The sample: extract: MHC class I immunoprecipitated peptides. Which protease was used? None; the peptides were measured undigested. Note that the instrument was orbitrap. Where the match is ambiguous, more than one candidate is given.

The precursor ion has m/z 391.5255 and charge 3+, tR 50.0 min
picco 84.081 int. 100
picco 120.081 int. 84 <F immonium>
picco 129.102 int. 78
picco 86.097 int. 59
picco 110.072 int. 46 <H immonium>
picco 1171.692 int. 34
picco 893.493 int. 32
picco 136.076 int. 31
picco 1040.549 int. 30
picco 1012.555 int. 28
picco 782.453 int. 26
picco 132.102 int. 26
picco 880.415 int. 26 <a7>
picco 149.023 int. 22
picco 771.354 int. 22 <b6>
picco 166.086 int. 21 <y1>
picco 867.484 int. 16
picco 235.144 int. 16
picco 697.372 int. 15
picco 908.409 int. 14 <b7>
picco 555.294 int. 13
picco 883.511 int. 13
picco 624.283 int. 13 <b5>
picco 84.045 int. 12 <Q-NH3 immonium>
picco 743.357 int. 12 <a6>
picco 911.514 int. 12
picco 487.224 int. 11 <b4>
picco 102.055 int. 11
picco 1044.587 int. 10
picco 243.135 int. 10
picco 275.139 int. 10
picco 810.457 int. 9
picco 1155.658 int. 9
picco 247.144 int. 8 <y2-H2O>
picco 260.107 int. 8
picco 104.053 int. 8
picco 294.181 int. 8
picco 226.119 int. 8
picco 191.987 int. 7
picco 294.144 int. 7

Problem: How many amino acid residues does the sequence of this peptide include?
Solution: Length: 9 residues.

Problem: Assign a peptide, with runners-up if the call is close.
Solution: {"RSQDHFHVF": "confident, 99%"}

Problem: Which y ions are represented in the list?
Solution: y1.

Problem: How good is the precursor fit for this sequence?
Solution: m/z (calc) = 391.5247; error = +2.0 ppm.

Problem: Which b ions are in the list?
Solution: b4, b5, b6 and b7.